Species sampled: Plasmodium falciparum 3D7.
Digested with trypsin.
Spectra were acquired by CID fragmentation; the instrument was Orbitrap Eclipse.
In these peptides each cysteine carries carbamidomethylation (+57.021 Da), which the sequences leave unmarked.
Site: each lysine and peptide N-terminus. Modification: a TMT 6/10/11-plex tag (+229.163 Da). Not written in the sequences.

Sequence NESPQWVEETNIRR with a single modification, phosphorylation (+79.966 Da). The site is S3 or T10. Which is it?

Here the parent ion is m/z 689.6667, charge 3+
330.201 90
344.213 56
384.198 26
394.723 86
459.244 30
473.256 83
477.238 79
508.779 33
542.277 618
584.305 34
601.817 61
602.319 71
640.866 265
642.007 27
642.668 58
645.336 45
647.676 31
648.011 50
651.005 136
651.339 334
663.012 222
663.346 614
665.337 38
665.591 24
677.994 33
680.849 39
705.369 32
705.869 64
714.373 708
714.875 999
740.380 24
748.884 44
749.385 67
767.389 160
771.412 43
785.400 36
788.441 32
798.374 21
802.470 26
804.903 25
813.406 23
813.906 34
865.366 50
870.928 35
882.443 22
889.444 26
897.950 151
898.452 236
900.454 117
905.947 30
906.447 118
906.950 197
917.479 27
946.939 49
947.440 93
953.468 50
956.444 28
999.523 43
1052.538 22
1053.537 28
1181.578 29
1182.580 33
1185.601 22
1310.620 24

Checked against y5++ at 330.201, y6++ at 394.723 and y11++ at 714.373: S3 fits, no fit for T10. S3 carries the modification: NES(+79.97)PQWVEETNIRR.

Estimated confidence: 99%
Annotated peaks:
mz,ion
714.875,y11++ M+1
714.373,y11++
542.277,b3-H3PO4
898.452,b13-H3PO4++ M+1
767.389,b5-H3PO4
897.950,b13-H3PO4++
900.454,y7-NH3
947.440,b13++ M+1
330.201,y5++
394.723,y6++
473.256,b2
602.319,y9++ M+1
749.385,y12-H3PO4++ M+1
601.817,y9++
344.213,b1
865.366,b5
953.468,b6-H3PO4
946.939,b13++
748.884,y12-H3PO4++
771.412,y6-NH3
999.523,y8-NH3
813.906,y13-H3PO4++ M+1
508.779,y8++
1182.580,b8-H3PO4 M+1
788.441,y6
705.369,y11-H2O++
459.244,y7++
1181.578,b8-H3PO4
1053.537,b7-H3PO4 M+1
917.479,y7
1310.620,b9-H3PO4
813.406,y13-H3PO4++
1185.601,y9-NH3
1052.538,b7-H3PO4